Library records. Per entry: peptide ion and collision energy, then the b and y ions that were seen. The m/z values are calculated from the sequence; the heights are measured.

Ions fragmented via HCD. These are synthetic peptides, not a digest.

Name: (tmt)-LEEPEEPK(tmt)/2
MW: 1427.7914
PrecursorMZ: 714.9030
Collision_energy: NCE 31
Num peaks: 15
343.254 33 b1
376.276 6 y1
414.737 2 y5^2+
472.297 41 b2
473.328 100 y2
601.339 87 b3
602.371 20 y3
698.392 3 b4
731.414 4 y4
827.435 19 b5
828.466 76 y5
956.477 45 b6
957.509 21 y6
1053.530 1 b7
1086.552 19 y7

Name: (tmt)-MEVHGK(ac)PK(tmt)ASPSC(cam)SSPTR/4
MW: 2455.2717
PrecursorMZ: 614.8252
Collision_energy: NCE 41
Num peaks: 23
175.119 40 y1
361.211 16 b1
363.694 22 b4^2+
373.219 14 y3
392.205 8 b5^2+
460.251 17 y4
469.944 10 b8^3+
477.257 27 b6^2+
490.253 99 b2
522.634 10 b10^3+
547.283 19 y5
589.322 85 b3
703.867 10 y11^2+
704.413 9 b8^2+
707.314 19 y6
726.381 19 b4
752.393 100 y12^2+
783.402 20 b5
794.346 18 y7
865.956 24 y14^2+
891.399 34 y8
978.431 15 y9
1049.468 12 y10

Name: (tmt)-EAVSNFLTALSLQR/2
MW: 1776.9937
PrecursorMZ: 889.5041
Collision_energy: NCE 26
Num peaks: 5
175.119 50 y1
359.213 100 b1
430.250 50 b2
529.318 100 b3
1249.690 50 y11

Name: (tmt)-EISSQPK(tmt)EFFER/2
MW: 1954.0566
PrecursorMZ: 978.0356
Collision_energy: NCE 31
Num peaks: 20
175.119 87 y1
359.213 100 b1
451.230 13 y3
472.297 52 b2
559.329 26 b3
591.329 14 y7^2+
598.298 57 y4
646.361 31 b4
655.359 16 y8^2+
774.419 66 b5
798.933 73 y11^2+
826.458 12 b10^2+
890.980 48 b11^2+
1181.652 91 y7
1309.710 25 y8
1357.773 36 b8
1396.742 25 y9
1483.774 46 y10
1596.858 27 y11
1780.952 32 b11